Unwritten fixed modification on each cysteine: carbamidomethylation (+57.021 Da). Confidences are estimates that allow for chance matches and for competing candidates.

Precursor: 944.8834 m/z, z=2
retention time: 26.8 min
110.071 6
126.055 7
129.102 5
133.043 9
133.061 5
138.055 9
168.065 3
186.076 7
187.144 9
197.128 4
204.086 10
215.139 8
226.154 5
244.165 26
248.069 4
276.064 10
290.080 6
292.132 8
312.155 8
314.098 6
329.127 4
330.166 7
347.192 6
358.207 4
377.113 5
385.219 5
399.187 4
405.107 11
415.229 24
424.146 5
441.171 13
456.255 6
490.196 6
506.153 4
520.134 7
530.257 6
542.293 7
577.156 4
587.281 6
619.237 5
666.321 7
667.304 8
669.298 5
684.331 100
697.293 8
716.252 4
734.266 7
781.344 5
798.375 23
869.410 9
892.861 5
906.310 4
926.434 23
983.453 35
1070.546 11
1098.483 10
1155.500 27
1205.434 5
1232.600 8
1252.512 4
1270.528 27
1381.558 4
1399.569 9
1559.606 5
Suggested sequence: LTDCEDGDGGANPGDGNPK, probability 0.99
Mods: only the fixed ones | Chemical formula: C73H113N23O34S | Mass error: -1.0 ppm | Explained intensity: 79% | Source protein: Solute carrier family 12 member 5 (SLC12A5, A8KC65) | Location: 58-76 | Organism: Bos taurus
Peak annotations: y1-H2O at 129.10; imm. C(cam) at 133.04; a2 at 187.14; b2-H2O at 197.13; b2 at 215.14; y2-H2O at 226.15; y2 at 244.17; internal DC-CO at 248.07; internal DC at 276.06; internal CE at 290.08; b3-H2O at 312.16; b3 at 330.17; y3 at 358.21; internal TDC at 377.11; internal DCE at 405.11; y4 at 415.23; internal PGDGN at 441.17; b4 at 490.20; internal TDCE at 506.15; internal DCED at 520.13; y5 at 530.26; y6 at 587.28; b5 at 619.24; y7-H2O at 666.32; y7-NH3 at 667.30; y7 at 684.33; b6-H2O at 716.25; b6 at 734.27; y8-NH3 at 781.34; y8 at 798.38; y9 at 869.41; b8 at 906.31; y10 at 926.43; y11 at 983.45; y12 at 1098.48; y13 at 1155.50; b12 at 1205.43; y14-H2O at 1252.51; y14 at 1270.53; y15-H2O at 1381.56; y15 at 1399.57; y16 at 1559.61

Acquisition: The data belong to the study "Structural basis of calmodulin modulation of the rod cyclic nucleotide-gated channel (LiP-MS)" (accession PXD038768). The origin of the sample is Bos taurus. Sample details: material: rod outer segment membranes. For digestion, trypsin was used. Fragment spectra were generated by HCD and measured on Orbitrap Exploris 480.